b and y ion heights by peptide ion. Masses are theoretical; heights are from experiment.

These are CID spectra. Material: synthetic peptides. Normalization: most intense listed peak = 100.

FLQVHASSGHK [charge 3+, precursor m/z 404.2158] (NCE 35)
147.113 / 7 <y1>
171.100 / 7 <y3++>
258.132 / 6 <y5++>
261.160 / 36 <b2>
284.172 / 3 <y2>
293.651 / 3 <y6++>
313.176 / 9 <b5++>
341.193 / 4 <y3>
348.695 / 9 <b6++>
362.180 / 13 <y7++>
389.218 / 23 <b3>
392.211 / 36 <b7++>
411.714 / 13 <y8++>
428.225 / 4 <y4>
464.238 / 1 <b9++>
475.744 / 100 <y9++>
488.287 / 7 <b4>
515.257 / 7 <y5>
532.767 / 97 <b10++>
586.294 / 9 <y6>
625.346 / 3 <b5>
723.353 / 4 <y7>

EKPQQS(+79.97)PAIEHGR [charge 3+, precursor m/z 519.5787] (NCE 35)
185.103 / 2 <y3++>
232.140 / 3 <y2>
249.625 / 2 <y4++>
258.145 / 2 <b2>
306.161 / 11 <b5++>
341.685 / 2 <y6++>
355.198 / 2 <b3>
369.199 / 12 <y3>
390.212 / 49 <y7++>
438.187 / 5 <b7++>
473.705 / 7 <b8++>
483.256 / 4 <b4>
498.242 / 27 <y4>
530.247 / 1 <b9++>
537.740 / 2 <y9++>
601.769 / 23 <y10++>
611.326 / 15 <y5>
650.296 / 100 <y11++>
663.298 / 4 <b11++>
682.363 / 1 <y6>
691.809 / 2 <b12++>
779.416 / 4 <y7>

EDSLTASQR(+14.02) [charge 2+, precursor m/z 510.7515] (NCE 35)
189.135 / 7 <y1>
245.077 / 5 <b2>
317.193 / 17 <y2>
332.109 / 5 <b3>
345.201 / 4 <y6++>
388.717 / 5 <y7++>
404.225 / 84 <y3>
445.193 / 19 <b4>
446.230 / 1 <y8++>
475.262 / 84 <y4>
546.241 / 10 <b5>
576.310 / 100 <y5>
617.278 / 10 <b6>
689.394 / 8 <y6>
704.310 / 2 <b7>
776.426 / 18 <y7>
832.368 / 2 <b8>

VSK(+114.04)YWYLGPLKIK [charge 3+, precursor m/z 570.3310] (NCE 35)
187.108 / 4 <b2>
260.197 / 4 <y2>
299.718 / 10 <y5++>
328.229 / 24 <y6++>
384.771 / 23 <y7++>
388.292 / 4 <y3>
389.698 / 3 <b5++>
429.246 / 6 <b3>
466.302 / 13 <y8++>
471.229 / 10 <b6++>
501.376 / 5 <y4>
527.771 / 9 <b7++>
556.282 / 10 <b8++>
559.342 / 12 <y9++>
592.309 / 5 <b4>
598.429 / 46 <y5>
640.874 / 20 <y10++>
655.450 / 100 <y6>
661.351 / 1 <b10++>
725.398 / 3 <b11++>
761.943 / 33 <y11++>
768.534 / 35 <y7>
778.388 / 11 <b5>
781.940 / 5 <b12++>
805.459 / 80 <y12++>
931.598 / 4 <y8>
941.452 / 19 <b6>
1054.536 / 6 <b7>
1111.557 / 3 <b8>

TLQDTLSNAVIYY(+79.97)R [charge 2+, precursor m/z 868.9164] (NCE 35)
343.198 / 2 <b3>
418.149 / 25 <y2>
458.225 / 5 <b4>
489.726 / 6 <y7++>
533.242 / 2 <y8++>
559.272 / 7 <b5>
581.212 / 100 <y3>
640.308 / 10 <y10++>
672.356 / 16 <b6>
694.296 / 75 <y4>
759.388 / 22 <b7>
761.851 / 43 <y12++>
793.364 / 38 <y5>
818.393 / 11 <y13++>
864.402 / 2 <y6>
873.431 / 2 <b8>
944.468 / 14 <b9>
978.444 / 27 <y7>
1043.537 / 37 <b10>
1065.476 / 76 <y8>
1156.621 / 34 <b11>
1178.561 / 27 <y9>
1279.608 / 13 <y10>
1319.684 / 17 <b12>
1394.635 / 9 <y11>
1562.714 / 7 <b13>

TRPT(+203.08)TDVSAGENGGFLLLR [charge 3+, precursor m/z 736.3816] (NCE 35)
258.156 / 5 <b2>
288.203 / 37 <y2>
331.223 / 3 <y5++>
355.209 / 2 <b3>
380.695 / 3 <b5++>
388.245 / 2 <y7++>
401.287 / 46 <y3>
445.266 / 9 <y8++>
487.743 / 6 <b7++>
509.788 / 5 <y9++>
514.371 / 60 <y4>
531.259 / 4 <b8++>
538.298 / 27 <y10++>
566.778 / 6 <b9++>
573.817 / 34 <y11++>
595.288 / 6 <b10++>
617.333 / 31 <y12++>
659.336 / 18 <b4>
659.810 / 15 <b11++>
661.440 / 45 <y5>
666.867 / 14 <y13++>
716.831 / 44 <b12++>
718.461 / 100 <y6>
724.381 / 27 <y14++>
745.342 / 13 <b13++>
760.384 / 4 <b5>
773.853 / 5 <b14++>
774.904 / 2 <y15++>
775.482 / 72 <y7>
847.387 / 19 <b15++>
875.411 / 6 <b6>
889.525 / 65 <y8>
903.929 / 5 <b16++>
926.968 / 3 <y16++>
960.471 / 18 <b17++>
974.479 / 22 <b7>
975.494 / 32 <y17++>
1017.013 / 6 <b18++>
1018.568 / 21 <y9>
1053.545 / 1 <y18++>
1061.511 / 9 <b8>
1075.589 / 45 <y10>
1132.548 / 16 <b9>
1146.627 / 12 <y11>
1189.570 / 5 <b10>
1233.659 / 10 <y12>
1318.612 / 6 <b11>
1332.727 / 2 <y13>

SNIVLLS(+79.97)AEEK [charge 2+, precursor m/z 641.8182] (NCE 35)
202.082 / 35 <b2>
276.155 / 28 <y2>
315.166 / 70 <b3>
405.198 / 19 <y3>
414.235 / 71 <b4>
435.204 / 4 <y7++>
476.235 / 34 <y4>
484.739 / 21 <y8++>
527.319 / 93 <b5>
541.281 / 27 <y9++>
598.302 / 42 <y10++>
756.318 / 80 <y6>
807.401 / 7 <b7>
869.402 / 100 <y7>
878.438 / 10 <b8>
968.470 / 87 <y8>
1007.481 / 24 <b9>
1081.554 / 15 <y9>
1136.523 / 22 <b10>
1195.597 / 2 <y10>

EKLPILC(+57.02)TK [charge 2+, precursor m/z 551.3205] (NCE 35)
258.145 / 7 <b2>
366.210 / 1 <y6++>
371.229 / 39 <b3>
408.191 / 6 <y3>
422.752 / 6 <y7++>
486.799 / 9 <y8++>
521.275 / 8 <y4>
581.366 / 1 <b5>
634.359 / 3 <y5>
694.450 / 1 <b6>
731.412 / 100 <y6>
844.496 / 35 <y7>

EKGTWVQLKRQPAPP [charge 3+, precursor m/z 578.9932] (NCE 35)
258.145 / 2 <b2>
315.166 / 1 <b3>
333.190 / 6 <y6++>
351.184 / 3 <b6++>
381.213 / 1 <y4>
397.238 / 8 <y7++>
415.214 / 1 <b7++>
416.214 / 2 <b4>
453.780 / 9 <y8++>
471.756 / 2 <b8++>
509.272 / 13 <y5>
517.809 / 16 <y9++>
535.803 / 19 <b9++>
567.343 / 50 <y10++>
602.293 / 6 <b5>
660.383 / 21 <y11++>
665.373 / 27 <y6>
677.883 / 3 <b11++>
701.362 / 6 <b6>
710.907 / 9 <y12++>
726.410 / 2 <b12++>
739.417 / 100 <y13++>
793.468 / 5 <y7>
829.420 / 1 <b7>
906.552 / 3 <y8>
942.504 / 6 <b8>
1070.599 / 7 <b9>